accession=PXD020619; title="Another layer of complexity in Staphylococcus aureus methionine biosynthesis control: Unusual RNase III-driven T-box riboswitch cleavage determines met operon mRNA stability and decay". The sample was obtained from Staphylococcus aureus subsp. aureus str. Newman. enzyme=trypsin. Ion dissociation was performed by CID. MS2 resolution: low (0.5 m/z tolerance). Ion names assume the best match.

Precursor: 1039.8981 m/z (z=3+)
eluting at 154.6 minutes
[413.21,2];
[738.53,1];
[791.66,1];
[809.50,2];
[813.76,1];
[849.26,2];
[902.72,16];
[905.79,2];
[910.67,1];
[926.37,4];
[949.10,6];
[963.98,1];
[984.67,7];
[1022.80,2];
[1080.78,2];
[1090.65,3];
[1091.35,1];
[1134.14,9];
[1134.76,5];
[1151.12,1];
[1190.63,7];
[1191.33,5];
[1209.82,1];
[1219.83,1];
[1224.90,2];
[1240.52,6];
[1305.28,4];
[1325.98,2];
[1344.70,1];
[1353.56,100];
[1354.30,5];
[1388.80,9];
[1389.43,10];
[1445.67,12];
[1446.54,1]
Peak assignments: y18^2 = 949.10, y19^2 = 984.67, y21^2 = 1090.65, y22^2 = 1134.14, y23^2 = 1190.63, y24^2 = 1240.52, y26^2 = 1353.56, y26^3 = 902.72, y27^2 = 1388.80, y27^3 = 926.37, y28^2 = 1445.67, b4 = 413.21
Possible identities:
1. VEIAPEVLSVIASIATSEVEGITGHFAELK[+8.0142] (confident, 99%)
Modifications: a heavy SILAC label on K30; Elemental formula: C134[13C]6H229N31[15N]2O46; Explained intensity: 77%; From protein: Uncharacterized protein (NWMN_1430, A0A0H3KGP0); Residues whose order the peaks leave open: V1-E2, P5-E6, V10-I11, S13-K30